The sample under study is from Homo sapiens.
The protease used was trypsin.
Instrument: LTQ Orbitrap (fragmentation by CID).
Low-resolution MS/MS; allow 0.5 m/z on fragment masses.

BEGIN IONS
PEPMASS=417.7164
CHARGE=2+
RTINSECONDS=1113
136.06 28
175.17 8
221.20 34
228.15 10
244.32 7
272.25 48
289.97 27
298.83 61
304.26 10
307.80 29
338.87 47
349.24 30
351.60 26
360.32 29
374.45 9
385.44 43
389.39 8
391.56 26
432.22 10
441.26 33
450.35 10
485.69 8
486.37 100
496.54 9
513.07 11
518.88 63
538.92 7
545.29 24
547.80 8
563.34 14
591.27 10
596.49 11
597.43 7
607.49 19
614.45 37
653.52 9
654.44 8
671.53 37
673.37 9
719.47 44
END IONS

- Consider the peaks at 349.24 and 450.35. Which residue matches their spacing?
  The step is 101.11; threonine (T) has residue mass 101.05 and matches it.

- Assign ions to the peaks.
  272.25 → y2
385.44 → y3
486.37 → y4
614.45 → y5
307.80 → y5++
671.53 → y6
221.20 → b2
349.24 → b3
450.35 → b4
563.34 → b5
719.47 → b6
360.32 → b6++
432.22 → b4-H2O
545.29 → b5-H2O

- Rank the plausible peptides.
  YGQTIRP (confidence 99%)